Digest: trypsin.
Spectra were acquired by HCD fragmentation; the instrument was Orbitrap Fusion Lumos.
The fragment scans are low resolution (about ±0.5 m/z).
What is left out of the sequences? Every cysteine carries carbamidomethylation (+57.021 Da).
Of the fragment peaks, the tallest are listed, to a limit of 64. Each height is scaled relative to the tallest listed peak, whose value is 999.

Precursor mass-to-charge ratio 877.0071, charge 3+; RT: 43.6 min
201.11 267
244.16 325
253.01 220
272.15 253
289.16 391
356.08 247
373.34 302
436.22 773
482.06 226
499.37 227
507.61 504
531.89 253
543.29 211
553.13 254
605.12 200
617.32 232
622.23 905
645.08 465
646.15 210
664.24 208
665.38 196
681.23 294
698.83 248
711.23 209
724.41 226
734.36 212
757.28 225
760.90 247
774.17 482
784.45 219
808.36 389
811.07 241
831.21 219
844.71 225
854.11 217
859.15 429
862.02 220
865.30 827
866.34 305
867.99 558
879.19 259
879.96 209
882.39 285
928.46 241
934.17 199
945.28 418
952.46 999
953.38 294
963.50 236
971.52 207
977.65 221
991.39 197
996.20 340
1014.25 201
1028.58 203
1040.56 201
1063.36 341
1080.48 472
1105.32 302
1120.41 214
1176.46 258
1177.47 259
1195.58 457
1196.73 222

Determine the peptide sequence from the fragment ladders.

The precursor sits at m/z 877.0071 with charge 3+, so the neutral mass is 2627.999 Da.

Reading from the C-terminal end, the y series starts at water plus a proton (19.018):
y2 289.16: +270.14 = maybe N + R; order not shown
y3 436.22: +147.06 = F
y4 622.23: +186.01 = W
y5 808.36: +186.13 = W
y6 865.30: +56.94 = G
y7 952.46: +87.16 = S
y8 1080.48: +128.02 = K/Q
y9 1195.58: +115.10 = D
Last y -> MH+ (whole peptide): 1433.43 = a gap, not read here

b ions in order from the N-terminus, measured from a proton (1.007):
b2 253.01: +252.00 = maybe D + H; order not shown
b4 482.06: +229.05 = maybe D + N, or K/Q + T; order not shown
b5 645.08: +163.02 = Y
b6 774.17: +129.09 = E
b7 831.21: +57.04 = G
b8 945.28: +114.07 = N
b9 1105.32: +160.04 = C(+57.02)
b10 1176.46: +71.14 = A

The complement of y 1195.58 lies 257.97 from b 1176.46: tentatively E + E

From these steps alone: {252.00}{229.05}YEGNCA{257.97}D(K/Q)SGWWF{270.14}.

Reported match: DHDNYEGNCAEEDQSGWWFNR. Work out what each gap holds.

252.00 Da is DH, whose residues add up to 252.086.
229.05 Da is DN, whose residues add up to 229.070.
257.97 Da is EE, whose residues add up to 258.085.
270.14 Da is NR, whose residues add up to 270.144.
The whole peptide comes to 2628.000 Da, against 2627.999 measured.

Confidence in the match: firm
Assignments:
- b2, 253.01
- y2-17, 272.15
- y2, 289.16
- y3, 436.22
- b4, 482.06
- b9^2, 553.13
- y4, 622.23
- b5, 645.08
- b5 iso1, 646.15
- b6-17, 757.28
- b6, 774.17
- y5, 808.36
- b7, 831.21
- y6, 865.30
- y6 iso1, 866.34
- y15^2, 928.46
- b8, 945.28
- y7, 952.46
- y7 iso1, 953.38
- y8, 1080.48
- b9, 1105.32
- b10, 1176.46
- y9-18, 1177.47
- y9, 1195.58
- y9 iso1, 1196.73